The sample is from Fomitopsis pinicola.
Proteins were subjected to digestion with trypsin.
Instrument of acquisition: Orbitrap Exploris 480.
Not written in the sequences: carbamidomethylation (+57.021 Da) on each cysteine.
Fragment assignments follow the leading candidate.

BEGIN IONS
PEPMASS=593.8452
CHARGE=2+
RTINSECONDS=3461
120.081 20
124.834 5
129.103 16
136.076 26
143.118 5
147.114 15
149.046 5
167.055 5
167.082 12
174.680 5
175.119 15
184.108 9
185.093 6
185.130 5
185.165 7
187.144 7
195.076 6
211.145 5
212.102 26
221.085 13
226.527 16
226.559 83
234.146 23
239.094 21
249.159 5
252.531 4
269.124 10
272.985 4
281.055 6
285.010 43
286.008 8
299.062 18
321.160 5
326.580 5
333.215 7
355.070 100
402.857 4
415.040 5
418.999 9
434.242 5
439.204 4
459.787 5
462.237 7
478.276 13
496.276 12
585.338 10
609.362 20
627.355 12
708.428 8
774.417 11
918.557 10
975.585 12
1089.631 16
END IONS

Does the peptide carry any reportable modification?
Negative.

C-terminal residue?
That is lysine (K).

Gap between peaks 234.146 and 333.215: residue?
Delta = 99.069; match: valine (V) (residue mass 99.068).

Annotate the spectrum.
147.114: y1 +K | 234.146: y2 +S | 333.215: y3 +V | 496.276: y4 +Y | 609.362: y5 +L | 708.428: y6 +V | 918.557: y8 +PL | 459.787: y8^2 | 975.585: y9 +G | 1089.631: y10 +N | 212.102: b2 +PN | 269.124: b3 +G | 129.103: y1-H2O | 195.076: b2-NH3 | 462.237: b5-NH3 | 184.108: a2 | 585.338: p-NH3^2 | 136.076: Imm-Y

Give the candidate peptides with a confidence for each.
PNGPLVLYVSK
Certainty: 0.99

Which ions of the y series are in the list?
y1, y2, y3, y4, y5, y6, y8, y9 and y10.

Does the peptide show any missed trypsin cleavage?
None were missed.